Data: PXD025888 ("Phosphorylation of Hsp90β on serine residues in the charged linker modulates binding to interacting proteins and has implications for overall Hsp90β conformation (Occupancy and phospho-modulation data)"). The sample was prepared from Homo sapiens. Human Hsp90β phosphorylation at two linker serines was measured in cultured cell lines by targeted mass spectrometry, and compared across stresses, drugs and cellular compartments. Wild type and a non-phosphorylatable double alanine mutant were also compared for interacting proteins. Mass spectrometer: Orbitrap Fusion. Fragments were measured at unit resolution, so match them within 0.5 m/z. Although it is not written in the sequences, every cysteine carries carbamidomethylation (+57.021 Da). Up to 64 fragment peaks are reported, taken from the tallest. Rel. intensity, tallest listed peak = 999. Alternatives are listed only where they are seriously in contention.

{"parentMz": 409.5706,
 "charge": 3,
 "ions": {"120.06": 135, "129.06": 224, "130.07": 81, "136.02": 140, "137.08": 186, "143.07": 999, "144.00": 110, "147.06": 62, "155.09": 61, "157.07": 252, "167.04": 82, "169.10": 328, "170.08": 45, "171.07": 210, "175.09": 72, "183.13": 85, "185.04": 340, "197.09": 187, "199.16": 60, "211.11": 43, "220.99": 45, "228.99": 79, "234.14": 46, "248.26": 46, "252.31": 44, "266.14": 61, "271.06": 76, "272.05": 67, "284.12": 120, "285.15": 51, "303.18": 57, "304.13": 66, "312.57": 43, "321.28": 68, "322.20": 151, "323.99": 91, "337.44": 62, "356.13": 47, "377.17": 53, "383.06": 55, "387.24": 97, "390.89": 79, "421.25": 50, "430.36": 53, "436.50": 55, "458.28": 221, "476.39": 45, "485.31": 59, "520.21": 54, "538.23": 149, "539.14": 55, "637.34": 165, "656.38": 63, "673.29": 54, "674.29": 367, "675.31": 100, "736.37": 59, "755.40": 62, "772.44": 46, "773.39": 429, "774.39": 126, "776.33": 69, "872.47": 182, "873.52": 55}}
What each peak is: y1 +K(+8) = 155.09 | y2 +R(+10) = 321.28 | y3 +H = 458.28 | y5 +SE = 674.29 | y6 +V = 773.39 | y6++ = 387.24 | y7 +V = 872.47 | y8++ +P = 485.31 | y8+++ = 323.99 | b2 +GI = 171.07 | y1-H2O = 137.08 | y2-H2O = 303.18 | y2-NH3 = 304.13 | y6-H2O = 755.40 | a2 = 143.07 | y5 M+1 = 675.31 | y6 M+1 = 774.39 | y7 M+1 = 873.52
ID: GISPVVSEHR(+10)K(+8) (0.99)
Mods: a heavy SILAC label on R10 and a heavy SILAC label on K11; Chemical formula: C40[13C]12H89N11[15N]6O16; Monoisotopic mass: 1225.6898 Da; Bonds covered: 8 of 10; Neutral mass: 1225.690 Da; Residues the ladder does not order: G1-I2, S7-E8